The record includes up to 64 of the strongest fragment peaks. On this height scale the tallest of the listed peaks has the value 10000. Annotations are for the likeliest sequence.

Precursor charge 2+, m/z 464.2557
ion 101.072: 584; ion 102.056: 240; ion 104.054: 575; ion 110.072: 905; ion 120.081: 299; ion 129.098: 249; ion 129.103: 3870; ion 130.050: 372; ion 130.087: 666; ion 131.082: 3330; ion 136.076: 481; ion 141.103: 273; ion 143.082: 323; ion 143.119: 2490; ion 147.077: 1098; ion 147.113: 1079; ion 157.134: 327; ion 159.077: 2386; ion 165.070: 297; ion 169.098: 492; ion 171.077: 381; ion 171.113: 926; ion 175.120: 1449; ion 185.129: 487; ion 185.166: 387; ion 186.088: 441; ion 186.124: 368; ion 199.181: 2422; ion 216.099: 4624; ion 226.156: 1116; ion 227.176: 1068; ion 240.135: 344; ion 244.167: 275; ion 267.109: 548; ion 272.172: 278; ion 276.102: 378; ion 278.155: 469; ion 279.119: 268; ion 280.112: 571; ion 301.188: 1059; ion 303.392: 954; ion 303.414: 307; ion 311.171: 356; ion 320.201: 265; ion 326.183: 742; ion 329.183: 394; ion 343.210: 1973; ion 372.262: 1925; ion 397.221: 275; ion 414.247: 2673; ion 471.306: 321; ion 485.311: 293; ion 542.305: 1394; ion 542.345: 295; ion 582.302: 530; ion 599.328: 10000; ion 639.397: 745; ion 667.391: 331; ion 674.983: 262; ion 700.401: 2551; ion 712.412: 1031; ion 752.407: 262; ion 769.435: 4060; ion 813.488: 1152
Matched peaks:
  175.120 y1 +R
  343.210 y3 +PA
  414.247 y4 +A
  542.305 y5 +Q
  599.328 y6 +G
  712.412 y7 +L
  769.435 y8 +G
  159.077 b2 +SA
  216.099 b3 +G
  329.183 b4 +L
  326.183 y3-NH3
  397.221 y4-NH3
  582.302 y6-NH3
  752.407 y8-NH3
  311.171 b4-H2O
  131.082 a2
  301.188 a4
  141.103 internal AP-CO
  143.119 internal GL-CO
  169.098 internal AP
  171.113 internal GL
  186.088 internal GQ
  240.135 internal APA
  101.072 Q immonium
Hits:
* SAGLGQAPAR (99%)
Elemental formula: C38H66N14O13; Intensity explained: 59%; Cleavages seen: 7 of 9; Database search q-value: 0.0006; Taxon: Drosophila melanogaster; Observed mass: 926.497 Da; Stretches of unproven order: S1-A2, P8-A9

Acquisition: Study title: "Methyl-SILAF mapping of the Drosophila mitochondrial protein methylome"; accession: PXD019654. Sample: Drosophila melanogaster. Larvae grown on holidic food with light or isotope-labelled serine; total larval proteins reduced, alkylated, trypsin-digested, desalted on C18; LC-MS/MS on Q Exactive HF. Protease used: trypsin. MS2 fragmentation method: HCD.